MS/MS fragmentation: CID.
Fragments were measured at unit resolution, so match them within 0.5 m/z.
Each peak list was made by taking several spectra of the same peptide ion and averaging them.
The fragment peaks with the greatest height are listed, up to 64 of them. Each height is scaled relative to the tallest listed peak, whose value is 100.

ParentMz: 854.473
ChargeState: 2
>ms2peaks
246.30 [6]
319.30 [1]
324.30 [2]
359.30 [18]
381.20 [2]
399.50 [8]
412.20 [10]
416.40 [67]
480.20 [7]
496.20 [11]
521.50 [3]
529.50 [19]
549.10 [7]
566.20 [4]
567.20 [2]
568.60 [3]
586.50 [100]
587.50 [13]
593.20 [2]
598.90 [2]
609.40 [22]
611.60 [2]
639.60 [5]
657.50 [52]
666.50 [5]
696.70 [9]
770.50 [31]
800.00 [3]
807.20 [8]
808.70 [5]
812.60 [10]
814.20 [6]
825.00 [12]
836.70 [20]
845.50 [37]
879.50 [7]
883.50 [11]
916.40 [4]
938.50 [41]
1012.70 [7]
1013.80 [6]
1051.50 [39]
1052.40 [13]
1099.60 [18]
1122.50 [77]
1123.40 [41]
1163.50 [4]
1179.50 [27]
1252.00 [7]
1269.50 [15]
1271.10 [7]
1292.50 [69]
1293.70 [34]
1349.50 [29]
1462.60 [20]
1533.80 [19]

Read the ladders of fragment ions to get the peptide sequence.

The 2+ precursor at m/z 854.473 corresponds to a neutral mass of 1706.931 Da.

In the y series, reading runs from the C-terminus and begins at water plus a proton (19.018):
y2 246.30: +227.28 = possibly A + R, or K/Q + V, or L/I + N
y3 359.30: +113.00 = L/I
y4 416.40: +57.10 = G
y5 529.50: +113.10 = L/I
y6 586.50: +57.00 = G
y7 657.50: +71.00 = A
y8 770.50: +113.00 = L/I
y9 883.50: +113.00 = L/I
y10 1012.70: +129.20 = E
y11 1099.60: +86.90 = S
y13 1269.50: +169.90 = possibly A + V, or G + L/I
From: last y ion; to: whole peptide (MH+); difference: 438.44 = a gap (residues unknown)

b ladder (N-terminus first), start = proton (1.007):
b 496.20: +495.19 = a gap (residues unknown)
b 609.40: +113.20 = L/I
b 938.50: +329.10 = a gap (residues unknown)
b 1051.50: +113.00 = L/I
b 1122.50: +71.00 = A
b 1179.50: +57.00 = G
b 1292.50: +113.00 = L/I
b 1349.50: +57.00 = G
b 1462.60: +113.10 = L/I
b 1533.80: +71.20 = A
Step from the final b ion to the whole peptide (MH+ - H2O): 156.13 = R

Given the precursor mass, the b ion at 496.20 and the y ion at 1269.50 break bonds that are 56.75 apart: G

That gives [438.44]GLSELLAGLGLAR; these steps do not settle the rest. Each L may be isoleucine.

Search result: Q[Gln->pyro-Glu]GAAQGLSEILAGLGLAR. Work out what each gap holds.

438.44 = Q[Gln->pyro-Glu]GAAQ (calculated 438.186)
Peptide mass: 1706.932 Da (calculated).

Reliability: high, 99%
What each peak is:
246.30,y2
359.30,y3
416.40,y4
496.20,b6
529.50,y5
586.50,y6
587.50,y6 13C
609.40,b7
657.50,y7
770.50,y8
807.20,b9-H2O
845.50,parent-H2O(2+)
883.50,y9
938.50,b10
1012.70,y10
1051.50,b11
1052.40,b11 13C
1099.60,y11
1122.50,b12
1123.40,b12 13C
1179.50,b13
1269.50,y13
1292.50,b14
1293.70,b14 13C
1349.50,b15
1462.60,b16
1533.80,b17